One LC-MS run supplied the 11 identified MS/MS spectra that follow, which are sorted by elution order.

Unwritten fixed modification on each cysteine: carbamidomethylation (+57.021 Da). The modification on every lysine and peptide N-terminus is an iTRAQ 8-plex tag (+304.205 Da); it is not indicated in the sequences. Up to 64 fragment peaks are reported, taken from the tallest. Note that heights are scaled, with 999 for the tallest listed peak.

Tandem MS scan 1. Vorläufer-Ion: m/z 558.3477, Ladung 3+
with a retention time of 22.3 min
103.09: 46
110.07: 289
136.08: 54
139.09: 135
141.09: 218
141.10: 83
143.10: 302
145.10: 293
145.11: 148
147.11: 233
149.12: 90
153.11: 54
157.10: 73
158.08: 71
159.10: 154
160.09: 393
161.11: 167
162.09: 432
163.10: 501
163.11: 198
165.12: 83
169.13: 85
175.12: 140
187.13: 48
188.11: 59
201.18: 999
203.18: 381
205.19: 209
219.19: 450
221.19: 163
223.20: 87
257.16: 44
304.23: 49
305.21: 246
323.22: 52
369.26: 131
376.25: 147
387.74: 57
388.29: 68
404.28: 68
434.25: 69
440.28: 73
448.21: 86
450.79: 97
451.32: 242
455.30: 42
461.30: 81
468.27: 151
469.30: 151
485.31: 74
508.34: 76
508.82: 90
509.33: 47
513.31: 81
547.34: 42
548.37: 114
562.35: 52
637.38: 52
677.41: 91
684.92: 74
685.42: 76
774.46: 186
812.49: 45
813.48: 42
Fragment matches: y1 +K at 451.32; y2 +G at 508.34; y3 +E at 637.38; b1(2+) +K at 369.26; b3(2+) +AE at 469.30; cleaved tag at 305.21
Putative IDs:
  KAEVEGK, 90%

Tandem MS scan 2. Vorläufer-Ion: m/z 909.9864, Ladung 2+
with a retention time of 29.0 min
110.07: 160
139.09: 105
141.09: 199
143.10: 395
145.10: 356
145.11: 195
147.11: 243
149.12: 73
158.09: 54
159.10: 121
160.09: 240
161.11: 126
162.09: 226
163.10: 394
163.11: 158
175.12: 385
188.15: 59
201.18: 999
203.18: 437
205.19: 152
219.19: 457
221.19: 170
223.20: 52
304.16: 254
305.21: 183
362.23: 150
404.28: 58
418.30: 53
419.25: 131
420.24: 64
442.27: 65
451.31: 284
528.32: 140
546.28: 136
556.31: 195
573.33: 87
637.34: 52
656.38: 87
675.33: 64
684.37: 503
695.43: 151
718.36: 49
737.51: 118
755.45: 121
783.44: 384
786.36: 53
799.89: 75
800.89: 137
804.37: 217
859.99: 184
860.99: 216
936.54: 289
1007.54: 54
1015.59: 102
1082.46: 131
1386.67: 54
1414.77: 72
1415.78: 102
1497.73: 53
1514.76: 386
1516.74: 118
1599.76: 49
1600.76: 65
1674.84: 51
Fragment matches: y1 +R at 175.12; y2 +E at 304.16; y4 +LE at 546.28; y5 +E at 675.33; y6 +E at 804.37; y8 +YD at 1082.46; b1 +K at 737.51; b3 +YD at 1015.59; b5(2+) +EE at 637.34; y1-17 at 158.09; y6-18 at 786.36; cleaved tag at 305.21
Putative IDs:
  KYDEELEER, 90%

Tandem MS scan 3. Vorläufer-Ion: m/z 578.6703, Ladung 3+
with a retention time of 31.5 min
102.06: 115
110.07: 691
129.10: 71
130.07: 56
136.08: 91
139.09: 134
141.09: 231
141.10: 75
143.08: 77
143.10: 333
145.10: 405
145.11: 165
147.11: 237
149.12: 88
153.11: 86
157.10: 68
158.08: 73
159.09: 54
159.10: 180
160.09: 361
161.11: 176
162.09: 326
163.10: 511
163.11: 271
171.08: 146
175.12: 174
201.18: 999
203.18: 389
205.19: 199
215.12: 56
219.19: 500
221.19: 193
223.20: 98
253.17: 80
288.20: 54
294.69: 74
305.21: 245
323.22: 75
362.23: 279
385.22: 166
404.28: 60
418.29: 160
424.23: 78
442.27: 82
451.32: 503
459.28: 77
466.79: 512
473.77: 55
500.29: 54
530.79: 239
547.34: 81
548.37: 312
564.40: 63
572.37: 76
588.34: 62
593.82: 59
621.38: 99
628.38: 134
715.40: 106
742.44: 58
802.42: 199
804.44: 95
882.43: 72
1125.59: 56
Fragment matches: y1 +K at 451.32; y2 +P at 548.37; y5(2+) +IRD at 466.79; b1 +G at 362.23; b2 +P at 459.28; b5 +EVD at 802.42; b8(2+) +IRD at 593.82; immonium E at 102.06
Putative IDs:
  GPEVDIRDPK, 99%

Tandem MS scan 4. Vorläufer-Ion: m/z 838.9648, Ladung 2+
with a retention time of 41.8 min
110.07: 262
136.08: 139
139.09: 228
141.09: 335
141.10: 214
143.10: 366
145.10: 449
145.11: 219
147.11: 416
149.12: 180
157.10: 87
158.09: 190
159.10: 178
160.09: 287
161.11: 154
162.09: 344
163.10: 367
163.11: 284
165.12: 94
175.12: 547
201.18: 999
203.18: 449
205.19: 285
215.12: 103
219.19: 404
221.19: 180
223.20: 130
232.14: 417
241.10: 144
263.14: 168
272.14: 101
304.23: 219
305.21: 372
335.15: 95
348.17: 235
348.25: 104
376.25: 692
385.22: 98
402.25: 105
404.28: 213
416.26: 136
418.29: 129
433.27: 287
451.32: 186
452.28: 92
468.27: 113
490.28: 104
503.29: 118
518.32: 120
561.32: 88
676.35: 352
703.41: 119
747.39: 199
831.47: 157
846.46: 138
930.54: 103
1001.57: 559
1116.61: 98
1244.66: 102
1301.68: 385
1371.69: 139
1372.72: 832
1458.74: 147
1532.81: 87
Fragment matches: y1 +R at 175.12; y4 +GGL at 402.25; y5 +T at 503.29; y7 +TV at 703.41; y8 +Q at 831.47; y9 +V at 930.54; y10 +A at 1001.57; y11 +D at 1116.61; y13 +GA at 1244.66; y14 +G at 1301.68; b1 +A at 376.25; b2 +G at 433.27; b3 +G at 490.28; b4 +A at 561.32; b5 +D at 676.35; b6 +A at 747.39; b7 +V at 846.46; y1-17 at 158.09; y4-17 at 385.22; b13-17 at 1372.72; a1 at 348.25
Putative IDs:
  AGGADAVQTVTGGLR, 99%

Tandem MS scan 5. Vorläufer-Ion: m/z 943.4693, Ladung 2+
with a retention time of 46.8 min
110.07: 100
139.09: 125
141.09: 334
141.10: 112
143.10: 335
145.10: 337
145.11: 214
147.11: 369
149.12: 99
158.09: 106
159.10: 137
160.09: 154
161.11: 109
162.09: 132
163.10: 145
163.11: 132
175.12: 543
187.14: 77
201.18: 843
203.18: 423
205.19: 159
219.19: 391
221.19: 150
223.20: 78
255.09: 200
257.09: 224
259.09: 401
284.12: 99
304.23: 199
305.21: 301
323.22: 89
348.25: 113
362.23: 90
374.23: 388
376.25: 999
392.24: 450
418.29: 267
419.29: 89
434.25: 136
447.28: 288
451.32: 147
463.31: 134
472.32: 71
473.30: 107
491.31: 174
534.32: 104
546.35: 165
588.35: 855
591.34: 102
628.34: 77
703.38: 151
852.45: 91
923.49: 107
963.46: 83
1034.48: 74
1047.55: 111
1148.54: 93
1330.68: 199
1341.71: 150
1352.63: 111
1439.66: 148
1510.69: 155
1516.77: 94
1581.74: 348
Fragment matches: y1 +R at 175.12; y5 at 588.35; y6 +D at 703.38; y8 +ME at 963.46; y9 +A at 1034.48; y10 +N at 1148.54; y12 +GF at 1352.63; y13 +S at 1439.66; y14 +A at 1510.69; b1 +A at 376.25; b2 +A at 447.28; b3 +S at 534.32; b4 +G at 591.34; b6 +FN at 852.45; b7 +A at 923.49; y1-17 at 158.09; a1 at 348.25; a2 at 419.29
Putative IDs:
  AASGFNAMEDAQTLR, 99%

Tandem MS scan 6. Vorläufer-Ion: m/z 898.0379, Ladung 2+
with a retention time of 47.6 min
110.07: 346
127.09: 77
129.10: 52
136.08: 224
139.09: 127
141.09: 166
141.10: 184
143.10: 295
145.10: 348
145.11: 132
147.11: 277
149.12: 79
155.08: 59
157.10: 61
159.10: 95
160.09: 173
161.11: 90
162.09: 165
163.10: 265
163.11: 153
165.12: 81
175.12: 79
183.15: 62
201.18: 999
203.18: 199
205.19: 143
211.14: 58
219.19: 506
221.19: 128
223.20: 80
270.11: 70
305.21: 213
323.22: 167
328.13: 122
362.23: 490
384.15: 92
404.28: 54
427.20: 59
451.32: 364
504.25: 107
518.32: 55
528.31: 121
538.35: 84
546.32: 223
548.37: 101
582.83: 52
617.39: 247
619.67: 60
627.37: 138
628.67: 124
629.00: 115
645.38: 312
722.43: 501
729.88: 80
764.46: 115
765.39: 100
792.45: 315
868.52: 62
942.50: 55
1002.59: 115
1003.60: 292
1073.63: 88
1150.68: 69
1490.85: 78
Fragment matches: y1 +K at 451.32; y2 +S at 538.35; y4 +PS at 722.43; y7 +PLA at 1003.60; y8 +F at 1150.68; b1 +G at 362.23; b3 +PS at 546.32; b4 +V at 645.38; b5 +F at 792.45; b7 +PL at 1002.59; b8 +A at 1073.63; b3-18 at 528.31; b4-18 at 627.37; a3 at 518.32; a4 at 617.39; cleaved tag at 305.21
Putative IDs:
  GPSVFPLAPSSK, 90%

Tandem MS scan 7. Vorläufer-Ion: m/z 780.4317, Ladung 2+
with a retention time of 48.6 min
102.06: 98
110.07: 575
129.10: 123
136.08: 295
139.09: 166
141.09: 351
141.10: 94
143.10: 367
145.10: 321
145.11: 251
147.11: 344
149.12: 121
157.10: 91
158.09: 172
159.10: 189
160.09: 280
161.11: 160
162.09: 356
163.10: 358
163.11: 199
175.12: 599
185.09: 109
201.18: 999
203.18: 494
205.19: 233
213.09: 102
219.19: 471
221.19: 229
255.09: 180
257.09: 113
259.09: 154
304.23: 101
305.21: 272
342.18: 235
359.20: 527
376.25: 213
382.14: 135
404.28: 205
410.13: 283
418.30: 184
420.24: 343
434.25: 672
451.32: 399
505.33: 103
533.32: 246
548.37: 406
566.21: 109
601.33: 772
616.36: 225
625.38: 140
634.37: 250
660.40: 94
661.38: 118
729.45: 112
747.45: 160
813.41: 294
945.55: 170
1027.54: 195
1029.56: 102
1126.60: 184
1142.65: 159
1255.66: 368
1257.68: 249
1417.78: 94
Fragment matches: y1 +R at 175.12; y3 +PS at 359.20; y5 +LE at 601.33; y7 +PD at 813.41; y9 +TI at 1027.54; y10 +V at 1126.60; b1 +E at 434.25; b2 +V at 533.32; b3 +T at 634.37; b4 +I at 747.45; y1-17 at 158.09; y3-17 at 342.18; b3-18 at 616.36; b4-18 at 729.45; a2 at 505.33; immonium E at 102.06
Putative IDs:
  EVTIPDLEPSR, 99%

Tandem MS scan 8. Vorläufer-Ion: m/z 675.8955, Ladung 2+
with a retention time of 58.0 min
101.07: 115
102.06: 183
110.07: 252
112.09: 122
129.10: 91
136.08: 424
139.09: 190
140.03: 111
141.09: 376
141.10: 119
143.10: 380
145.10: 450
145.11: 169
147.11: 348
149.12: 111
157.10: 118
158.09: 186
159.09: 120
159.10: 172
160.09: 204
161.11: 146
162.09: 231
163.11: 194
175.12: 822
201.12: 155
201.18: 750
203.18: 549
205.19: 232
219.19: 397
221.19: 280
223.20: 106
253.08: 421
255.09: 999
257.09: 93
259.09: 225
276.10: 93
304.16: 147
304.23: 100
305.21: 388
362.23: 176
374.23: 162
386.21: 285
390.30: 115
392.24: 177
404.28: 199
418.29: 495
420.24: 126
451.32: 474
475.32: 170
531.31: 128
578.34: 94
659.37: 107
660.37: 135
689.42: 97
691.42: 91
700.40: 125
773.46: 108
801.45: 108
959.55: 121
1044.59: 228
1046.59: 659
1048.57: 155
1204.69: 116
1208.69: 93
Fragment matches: y1 +R at 175.12; y6 at 660.37; y7 +L at 773.46; y9 +SV at 959.55; b1 +S at 392.24; b3 +SV at 578.34; b4 +L at 691.42; y1-17 at 158.09; immonium E at 102.06; immonium R-17 at 112.09
Putative IDs:
  SSVLESLVGR, 90%

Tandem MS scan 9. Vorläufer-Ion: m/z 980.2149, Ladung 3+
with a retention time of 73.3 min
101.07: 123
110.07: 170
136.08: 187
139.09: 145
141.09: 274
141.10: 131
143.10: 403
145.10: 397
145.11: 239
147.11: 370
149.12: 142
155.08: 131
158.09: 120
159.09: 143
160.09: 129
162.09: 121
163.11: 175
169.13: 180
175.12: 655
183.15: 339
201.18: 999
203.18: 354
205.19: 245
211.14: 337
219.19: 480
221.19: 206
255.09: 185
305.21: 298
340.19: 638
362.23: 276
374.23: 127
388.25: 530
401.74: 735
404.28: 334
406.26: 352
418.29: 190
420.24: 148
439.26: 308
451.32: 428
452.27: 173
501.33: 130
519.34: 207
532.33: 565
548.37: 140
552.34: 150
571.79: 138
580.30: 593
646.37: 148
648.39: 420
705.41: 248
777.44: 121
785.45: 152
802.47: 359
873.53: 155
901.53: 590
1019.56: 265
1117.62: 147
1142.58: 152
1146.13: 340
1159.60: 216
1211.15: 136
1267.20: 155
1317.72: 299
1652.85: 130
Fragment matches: y1 +R at 175.12; y4 +PIF at 532.33; y6(2+) +NR at 401.74; y9 +QND at 1159.60; y9(2+) at 580.30; y17(2+) at 1019.56; y19(2+) +PV at 1117.62; y20(2+) +G at 1146.13; y22(2+) +LE at 1267.20; b1 +T at 406.26; b2 +L at 519.34; b3 +E at 648.39; b4 +G at 705.41; b5 +P at 802.47; b6 +V at 901.53; y1-17 at 158.09; y6-17 at 785.45; y9-17 at 1142.58; y9-17(2+) at 571.79; b2-18 at 501.33; PLE internal at 340.19; VPLE internal at 439.26; PLEVI internal at 552.34; immonium Q at 101.07
Putative IDs:
  TLEGPVPLEVIVIDQNDNRPIFR, 90%

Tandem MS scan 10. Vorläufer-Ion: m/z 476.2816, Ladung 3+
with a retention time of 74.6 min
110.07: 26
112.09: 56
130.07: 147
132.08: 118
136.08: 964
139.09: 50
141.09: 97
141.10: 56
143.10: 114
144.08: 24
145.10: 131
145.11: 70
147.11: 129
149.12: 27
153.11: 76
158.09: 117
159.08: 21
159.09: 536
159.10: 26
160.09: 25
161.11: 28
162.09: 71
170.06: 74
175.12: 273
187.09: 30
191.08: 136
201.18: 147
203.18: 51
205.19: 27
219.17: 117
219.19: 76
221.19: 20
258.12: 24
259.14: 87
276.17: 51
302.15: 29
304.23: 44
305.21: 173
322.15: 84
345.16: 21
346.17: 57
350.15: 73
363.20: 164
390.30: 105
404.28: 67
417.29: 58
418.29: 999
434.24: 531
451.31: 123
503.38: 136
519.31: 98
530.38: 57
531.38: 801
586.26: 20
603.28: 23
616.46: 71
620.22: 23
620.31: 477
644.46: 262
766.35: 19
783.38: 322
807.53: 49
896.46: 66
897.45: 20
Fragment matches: y1 +R at 175.12; y2 +T at 276.17; y3 +S at 363.20; y4 +A at 434.24; y5 +W at 620.31; y6 +Y at 783.38; y7 +I at 896.46; b1 +L at 418.29; b2 +L at 531.38; b3 +I at 644.46; b4 +Y at 807.53; y1-17 at 158.09; y2-17 at 259.14; y3-17 at 346.17; y5-17 at 603.28; y5-17(2+) at 302.15; y6-17 at 766.35; a1 at 390.30; a2 at 503.38; a3 at 616.46; WA internal at 258.12; YW-28 internal at 322.15; WAS internal at 345.16; YW internal at 350.15; immonium R-17 at 112.09; immonium Y at 136.08; immonium W at 159.09
Putative IDs:
  LLIYWASTR, 99%

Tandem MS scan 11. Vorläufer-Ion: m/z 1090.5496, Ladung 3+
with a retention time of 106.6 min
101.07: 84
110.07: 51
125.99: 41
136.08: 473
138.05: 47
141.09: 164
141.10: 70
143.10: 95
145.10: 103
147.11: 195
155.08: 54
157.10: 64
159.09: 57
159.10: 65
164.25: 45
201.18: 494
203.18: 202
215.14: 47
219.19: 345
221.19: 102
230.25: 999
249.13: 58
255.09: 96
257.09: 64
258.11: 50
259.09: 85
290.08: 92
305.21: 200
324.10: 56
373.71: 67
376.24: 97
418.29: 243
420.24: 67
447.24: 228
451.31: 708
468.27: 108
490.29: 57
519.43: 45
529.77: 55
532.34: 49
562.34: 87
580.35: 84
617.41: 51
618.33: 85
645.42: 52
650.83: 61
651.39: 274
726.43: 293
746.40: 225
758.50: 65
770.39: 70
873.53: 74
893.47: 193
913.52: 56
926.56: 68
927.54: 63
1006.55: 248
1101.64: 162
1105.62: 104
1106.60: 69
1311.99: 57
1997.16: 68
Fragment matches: y1 +K at 451.31; y3 +FQ at 726.43; y5 +TV at 926.56; b1 +A at 376.24; b2 +N at 490.29; b3 +Q at 618.33; b4 +Q at 746.40; b5 +F at 893.47; b6 +L at 1006.55; b7 +V at 1105.62; y2-17 at 562.34; immonium Q at 101.07; immonium Y at 136.08; immonium W at 159.09; cleaved tag at 305.21
Putative IDs:
  ANQQFLVYCEIDGSGNGWTVFQK, 90%

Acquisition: The sample comes from Homo sapiens. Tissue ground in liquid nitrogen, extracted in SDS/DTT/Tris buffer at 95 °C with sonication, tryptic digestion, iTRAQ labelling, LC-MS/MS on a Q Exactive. The sample: material: uterosacral ligament connective tissue. Protease: trypsin. Measurements were performed with Q Exactive as the instrument.